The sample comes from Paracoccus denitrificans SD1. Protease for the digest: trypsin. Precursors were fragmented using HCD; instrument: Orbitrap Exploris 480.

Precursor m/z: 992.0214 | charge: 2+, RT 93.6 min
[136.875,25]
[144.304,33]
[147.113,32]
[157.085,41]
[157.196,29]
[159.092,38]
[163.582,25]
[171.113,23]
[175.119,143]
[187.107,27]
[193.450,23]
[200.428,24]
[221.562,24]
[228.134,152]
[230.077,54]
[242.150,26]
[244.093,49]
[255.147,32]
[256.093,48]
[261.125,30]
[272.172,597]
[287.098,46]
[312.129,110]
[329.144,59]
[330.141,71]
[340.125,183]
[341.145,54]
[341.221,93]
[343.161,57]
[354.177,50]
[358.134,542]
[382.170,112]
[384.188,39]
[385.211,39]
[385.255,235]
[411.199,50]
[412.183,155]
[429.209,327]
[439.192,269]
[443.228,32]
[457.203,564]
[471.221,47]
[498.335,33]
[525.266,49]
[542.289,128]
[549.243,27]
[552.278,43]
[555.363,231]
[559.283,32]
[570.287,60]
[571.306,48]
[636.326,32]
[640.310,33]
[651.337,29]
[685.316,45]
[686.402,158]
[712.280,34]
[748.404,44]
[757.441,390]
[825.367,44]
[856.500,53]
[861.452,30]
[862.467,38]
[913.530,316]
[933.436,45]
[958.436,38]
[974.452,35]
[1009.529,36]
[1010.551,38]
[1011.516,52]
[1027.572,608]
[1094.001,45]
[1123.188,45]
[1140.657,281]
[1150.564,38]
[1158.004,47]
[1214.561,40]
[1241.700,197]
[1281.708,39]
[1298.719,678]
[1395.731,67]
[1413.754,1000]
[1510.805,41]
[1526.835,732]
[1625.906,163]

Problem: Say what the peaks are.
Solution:
175.119 y1
272.172 y2
385.255 y3
498.335 y4
555.363 y5
686.402 y6
757.441 y7
856.500 y8
913.530 y9
1027.572 y10
1140.657 y11
1241.700 y12
1298.719 y13
1413.754 y14
1526.835 y15
1625.906 y16
230.077 b3
287.098 b4
358.134 b5
457.203 b6
570.287 b7
685.316 b8
255.147 y2-NH3
1010.551 y10-NH3
1281.708 y13-NH3
1395.731 y14-H2O
340.125 b5-H2O
439.192 b6-H2O
552.278 b7-H2O
825.367 b10-H2O
330.141 a5
429.209 a6
542.289 a7
171.113 internal AV
228.134 internal IN
244.093 internal DGA
341.221 internal GAVI
343.161 internal DGAV
385.211 internal VIDG

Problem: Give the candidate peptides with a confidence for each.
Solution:
1) GGDGAVIDGTINGVAMGLIPR (near certain)

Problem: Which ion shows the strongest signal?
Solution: The peak at m/z 1413.754 belongs to y14, i.e. the last 14 residues (DGTINGVAMGLIPR), charge 1+.

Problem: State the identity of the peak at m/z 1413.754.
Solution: The identity of the m/z 1413.754 peak is y14: the last 14 residues (DGTINGVAMGLIPR), charge 1+.